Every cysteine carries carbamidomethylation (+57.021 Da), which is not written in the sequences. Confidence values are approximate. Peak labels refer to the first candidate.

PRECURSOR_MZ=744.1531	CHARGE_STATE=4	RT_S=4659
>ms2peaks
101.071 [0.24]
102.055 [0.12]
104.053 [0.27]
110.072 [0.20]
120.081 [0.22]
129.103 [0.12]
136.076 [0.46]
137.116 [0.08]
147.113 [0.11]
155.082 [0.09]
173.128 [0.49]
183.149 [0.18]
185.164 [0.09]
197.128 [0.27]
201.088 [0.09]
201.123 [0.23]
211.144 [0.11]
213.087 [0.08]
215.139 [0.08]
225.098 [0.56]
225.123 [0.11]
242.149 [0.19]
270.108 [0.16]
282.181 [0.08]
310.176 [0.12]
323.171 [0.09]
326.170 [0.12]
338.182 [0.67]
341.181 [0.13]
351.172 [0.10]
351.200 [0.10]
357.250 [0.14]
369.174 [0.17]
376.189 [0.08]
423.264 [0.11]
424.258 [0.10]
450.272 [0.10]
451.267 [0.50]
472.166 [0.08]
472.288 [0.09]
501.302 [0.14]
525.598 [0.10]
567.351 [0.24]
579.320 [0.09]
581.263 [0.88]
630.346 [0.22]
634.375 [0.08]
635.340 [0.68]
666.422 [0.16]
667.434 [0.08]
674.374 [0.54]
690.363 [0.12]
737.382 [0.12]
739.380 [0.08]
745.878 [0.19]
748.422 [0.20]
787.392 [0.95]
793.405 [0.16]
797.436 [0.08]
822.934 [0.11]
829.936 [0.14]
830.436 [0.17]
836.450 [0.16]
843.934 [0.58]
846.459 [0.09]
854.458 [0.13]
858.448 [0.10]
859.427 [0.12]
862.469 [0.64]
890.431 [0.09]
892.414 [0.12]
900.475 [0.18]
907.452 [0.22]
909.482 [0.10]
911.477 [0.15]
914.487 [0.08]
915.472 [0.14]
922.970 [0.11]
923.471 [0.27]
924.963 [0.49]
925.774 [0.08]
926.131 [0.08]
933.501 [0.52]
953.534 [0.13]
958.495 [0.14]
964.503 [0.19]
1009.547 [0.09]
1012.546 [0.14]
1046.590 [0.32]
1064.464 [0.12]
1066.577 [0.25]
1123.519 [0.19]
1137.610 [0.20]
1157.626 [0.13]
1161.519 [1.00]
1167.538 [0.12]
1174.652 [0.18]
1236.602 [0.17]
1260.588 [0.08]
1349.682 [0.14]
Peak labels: 147.113 y1; 310.176 y2; 423.264 y3; 635.340 y5; 748.422 y6; 862.469 y7; 933.501 y8; 1046.590 y9; 1174.652 y10; 225.098 b2; 338.182 b3; 451.267 b4; 787.392 b14++; 843.934 b15++; 900.475 b16++; 964.503 b17++; 129.103 y1-H2O; 1157.626 y10-NH3; 326.170 int. LPD; 101.071 immonium Q; 102.055 immonium E; 110.072 immonium H; 120.081 immonium F; 136.076 immonium Y
Peptide call: SHILPPKHFTEDGNILQLANLPDLYK (firm)
Formula: C137H213N35O39
Precursor error: +2.5 ppm
Backbone bonds with an ion: 14 of 25
Source protein: DNA mismatch repair protein Mlh1 (MLH1, P40692)
Residues: 726-751
Observed mass: 2972.583 Da

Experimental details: The biological material was derived from Homo sapiens. Conditions of this sample: extract: whole proteome; method: triplex SILAC (light/medium/heavy), basic reversed-phase fractionation, Q Exactive; silac mix: light DMSO, medium lenalidomide 1 uM, heavy lenalidomide 10 uM; fraction: 01. Protein cleavage by trypsin. Fragmentation type: HCD.